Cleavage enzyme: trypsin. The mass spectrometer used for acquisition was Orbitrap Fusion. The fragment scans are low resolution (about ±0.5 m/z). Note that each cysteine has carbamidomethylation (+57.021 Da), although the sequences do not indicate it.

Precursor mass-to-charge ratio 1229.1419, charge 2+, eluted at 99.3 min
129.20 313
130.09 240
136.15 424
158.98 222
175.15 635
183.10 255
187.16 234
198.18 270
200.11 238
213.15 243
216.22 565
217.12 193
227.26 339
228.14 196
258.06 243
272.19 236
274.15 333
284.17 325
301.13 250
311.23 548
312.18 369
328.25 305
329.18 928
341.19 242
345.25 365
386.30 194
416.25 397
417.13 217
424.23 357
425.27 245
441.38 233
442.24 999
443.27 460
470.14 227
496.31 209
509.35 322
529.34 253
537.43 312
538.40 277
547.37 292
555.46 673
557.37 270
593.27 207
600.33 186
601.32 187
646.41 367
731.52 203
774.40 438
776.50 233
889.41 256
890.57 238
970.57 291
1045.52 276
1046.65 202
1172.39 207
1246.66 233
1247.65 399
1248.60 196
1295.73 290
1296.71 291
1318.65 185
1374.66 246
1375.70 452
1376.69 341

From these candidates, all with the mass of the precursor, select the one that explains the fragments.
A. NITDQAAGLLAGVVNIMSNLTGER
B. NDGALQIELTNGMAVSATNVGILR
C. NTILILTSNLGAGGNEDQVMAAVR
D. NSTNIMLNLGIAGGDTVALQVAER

(C)

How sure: 99%
Peaks accounted for: 175.15 y1, 198.18 b2-H2O, 216.22 b2, 274.15 y2, 301.13 a3, 311.23 b3-H2O, 328.25 y3-NH3, 329.18 b3, 345.25 y3, 416.25 y4, 424.23 b4-H2O, 442.24 b4, 529.34 y5-H2O, 537.43 b5-H2O, 547.37 y5, 555.46 b5, 646.41 y6, 774.40 y7, 889.41 y8, 970.57 b9, 1172.39 y23²⁺, 1246.66 y12, 1374.66 y14